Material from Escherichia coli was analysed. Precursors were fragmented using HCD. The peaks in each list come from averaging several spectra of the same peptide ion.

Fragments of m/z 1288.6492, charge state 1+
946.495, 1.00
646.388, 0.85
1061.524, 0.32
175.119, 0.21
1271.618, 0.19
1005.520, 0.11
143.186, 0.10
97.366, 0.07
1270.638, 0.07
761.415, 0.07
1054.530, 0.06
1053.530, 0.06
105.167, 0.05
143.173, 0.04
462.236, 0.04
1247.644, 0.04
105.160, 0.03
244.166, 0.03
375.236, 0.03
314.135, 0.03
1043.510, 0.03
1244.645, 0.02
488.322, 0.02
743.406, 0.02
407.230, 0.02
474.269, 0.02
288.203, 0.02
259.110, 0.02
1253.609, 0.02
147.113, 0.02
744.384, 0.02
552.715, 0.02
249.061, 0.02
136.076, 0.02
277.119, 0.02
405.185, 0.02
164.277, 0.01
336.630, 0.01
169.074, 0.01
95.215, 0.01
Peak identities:
  175.119 y1
  288.203 y2
  375.236 y3
  488.322 y4
  646.388 y6
  761.415 y7
  946.495 y9
  1061.524 y10
  743.406 y7-H2O
  744.384 y7-NH3
  1043.510 y10-H2O
  1270.638 parent-H2O
  1271.618 parent-NH3
Best candidate: NLN[Deamidated]GQN[Deamidated]GTISLR
How sure: confident, 98%
Modified residues: deamidation on N3 and deamidation on N6 | Molecular formula: C52H89N17O21 | Matched intensity: 75% | Bond coverage: 8 of 11 | From protein: Antigen 43 (flu, P39180) | Residues the ladder does not order: N1-L2, G4-Q5, G7-T8